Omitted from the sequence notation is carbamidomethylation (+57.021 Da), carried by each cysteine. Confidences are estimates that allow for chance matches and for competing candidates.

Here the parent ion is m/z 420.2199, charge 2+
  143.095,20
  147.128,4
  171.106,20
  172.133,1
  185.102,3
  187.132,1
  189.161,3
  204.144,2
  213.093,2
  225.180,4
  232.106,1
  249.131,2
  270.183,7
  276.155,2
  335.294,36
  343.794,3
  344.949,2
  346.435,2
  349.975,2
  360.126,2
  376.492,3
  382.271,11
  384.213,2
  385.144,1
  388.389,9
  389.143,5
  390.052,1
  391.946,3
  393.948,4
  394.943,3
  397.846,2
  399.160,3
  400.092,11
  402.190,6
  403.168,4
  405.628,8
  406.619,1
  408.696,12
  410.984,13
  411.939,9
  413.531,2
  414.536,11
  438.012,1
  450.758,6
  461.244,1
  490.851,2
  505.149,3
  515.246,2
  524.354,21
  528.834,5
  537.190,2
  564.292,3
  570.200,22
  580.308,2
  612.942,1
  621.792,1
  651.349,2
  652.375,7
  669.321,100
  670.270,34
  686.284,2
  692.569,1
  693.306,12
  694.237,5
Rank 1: GIVM[Oxidation]FEK
Assignment confidence: strong, 90%
Modifications: oxidation on M4
Elemental formula: C38H62N8O11S
Calculated monoisotopic mass: 838.4259 Da
Error: -0.7 ppm
Share of listed intensity explained: 30%
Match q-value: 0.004
Protein's organism: Escherichia coli
Neutral mass: 838.425 Da
Order not fixed by the main ion series: G1-I2, M4-F5
Explained peaks: y5 (669.321); b2 (171.106); b6 (693.306); b3 (270.183); b5 (564.292); y2 (276.155)

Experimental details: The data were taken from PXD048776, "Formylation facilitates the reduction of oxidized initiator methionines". The sample was obtained from Escherichia coli. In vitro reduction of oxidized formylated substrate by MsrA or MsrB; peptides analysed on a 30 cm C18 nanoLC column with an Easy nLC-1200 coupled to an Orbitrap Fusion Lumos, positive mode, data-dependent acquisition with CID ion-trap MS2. Recorded for this sample: method: C18 nanoLC, Orbitrap Fusion Lumos, positive mode, DDA CID. Proteins were cut into peptides with trypsin. Fragmentation used: CID.